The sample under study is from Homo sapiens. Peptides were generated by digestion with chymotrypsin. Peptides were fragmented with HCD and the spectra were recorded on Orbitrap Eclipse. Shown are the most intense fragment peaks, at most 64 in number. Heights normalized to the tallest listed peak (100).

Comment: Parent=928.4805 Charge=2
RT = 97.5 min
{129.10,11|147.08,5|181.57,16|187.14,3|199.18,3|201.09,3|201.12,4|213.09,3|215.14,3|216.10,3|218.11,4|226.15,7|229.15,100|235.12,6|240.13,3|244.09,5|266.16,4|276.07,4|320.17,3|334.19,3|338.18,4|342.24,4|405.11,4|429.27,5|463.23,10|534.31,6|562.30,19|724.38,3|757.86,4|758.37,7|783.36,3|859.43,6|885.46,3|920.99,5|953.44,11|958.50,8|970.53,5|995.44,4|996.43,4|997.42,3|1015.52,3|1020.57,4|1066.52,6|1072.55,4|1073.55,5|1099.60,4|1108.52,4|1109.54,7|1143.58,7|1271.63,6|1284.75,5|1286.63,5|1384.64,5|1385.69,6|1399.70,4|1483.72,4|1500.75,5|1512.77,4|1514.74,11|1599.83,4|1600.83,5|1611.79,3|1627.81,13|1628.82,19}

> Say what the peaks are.
229.15 = y2, 1628.82 = b16 iso1, 562.30 = b5, 1627.81 = b16, 1514.74 = b15, 463.23 = b4, 958.50 = b9, 1143.58 = b12, 534.31 = a5, 859.43 = b8, 1271.63 = b13, 235.12 = internal PH, 1385.69 = b14, 244.09 = internal NE, 1073.55 = b11 iso1, 1512.77 = y15-H2O, 1072.55 = b11, 757.86 = b15++, 201.12 = a2, 342.24 = y3, 1015.52 = b10, 201.09 = internal EA, 334.19 = internal PHV, 216.10 = internal NE-CO

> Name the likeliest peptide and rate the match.
1) DLPHVPEAVGGAQNELPL - 99%

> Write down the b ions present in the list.
b4, b5, b8, b9, b10, b11, b12, b13, b14, b15 and b16.

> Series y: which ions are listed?
y2 and y3.

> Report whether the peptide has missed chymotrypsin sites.
No missed cleavages.